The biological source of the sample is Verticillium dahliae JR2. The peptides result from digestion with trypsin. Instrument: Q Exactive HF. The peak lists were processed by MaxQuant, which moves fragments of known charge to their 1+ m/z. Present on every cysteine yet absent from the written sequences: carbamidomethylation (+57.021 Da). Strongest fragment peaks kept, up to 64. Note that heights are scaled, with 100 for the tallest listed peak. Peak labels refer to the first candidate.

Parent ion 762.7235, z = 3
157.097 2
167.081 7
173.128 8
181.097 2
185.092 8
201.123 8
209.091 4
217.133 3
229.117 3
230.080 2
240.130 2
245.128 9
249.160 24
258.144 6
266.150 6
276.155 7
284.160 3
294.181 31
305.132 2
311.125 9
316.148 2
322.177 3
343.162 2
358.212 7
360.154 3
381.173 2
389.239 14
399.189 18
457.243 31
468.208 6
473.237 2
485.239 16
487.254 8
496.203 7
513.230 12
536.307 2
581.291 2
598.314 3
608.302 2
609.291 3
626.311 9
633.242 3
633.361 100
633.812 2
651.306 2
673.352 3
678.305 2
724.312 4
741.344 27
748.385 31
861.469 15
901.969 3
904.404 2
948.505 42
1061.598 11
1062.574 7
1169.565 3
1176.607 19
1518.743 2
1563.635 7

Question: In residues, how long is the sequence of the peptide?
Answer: Peptide length = 20 residues.

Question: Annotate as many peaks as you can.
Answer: 157.097 is internal PS-CO; 167.081 is internal PS-H2O; 173.128 is internal LS-CO; 181.097 is a_2; 185.092 is internal PS; 201.123 is internal LS; 209.091 is b_2; 217.133 is internal PF-CO; 229.117 is internal LD; 245.128 is internal PF; 258.144 is y_2-H2O; 266.150 is internal PSV-H2O; 276.155 is y_2; 284.160 is internal PSV; 294.181 is a_3; 316.148 is internal DLS; 322.177 is b_3; 343.162 is internal DNL; 358.212 is internal PFL; 360.154 is internal DPF; 389.239 is y_3; 399.189 is internal PSVD; 457.243 is a_4; 468.208 is b_4-NH3; 473.237 is internal IDPF; 485.239 is b_4; 487.254 is internal PFLE; 513.230 is internal PSVDN; 536.307 is y_4; 626.311 is internal PSVDNL; 633.361 is y_5; 651.306 is b_6-H2O; 748.385 is y_6; 861.469 is y_7; 948.505 is y_8; 1061.598 is y_9; 1176.607 is y_10; 1518.743 is y_13

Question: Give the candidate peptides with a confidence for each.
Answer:
1. [Gln->pyro-Glu]-QPLYPSVDNLDLSIDPFLEK (99%)

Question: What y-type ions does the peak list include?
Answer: y2, y3, y4, y5, y6, y7, y8, y9, y10 and y13.

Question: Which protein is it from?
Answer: Eukaryotic translation initiation factor 3 subunit H (BJF96_g5169, A0A2J8C3E7), residues 234 to 253.

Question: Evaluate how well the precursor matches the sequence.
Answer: Calculated m/z 762.7229 implies an error of +0.8 ppm.

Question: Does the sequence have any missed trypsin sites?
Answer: Missed sites: 0.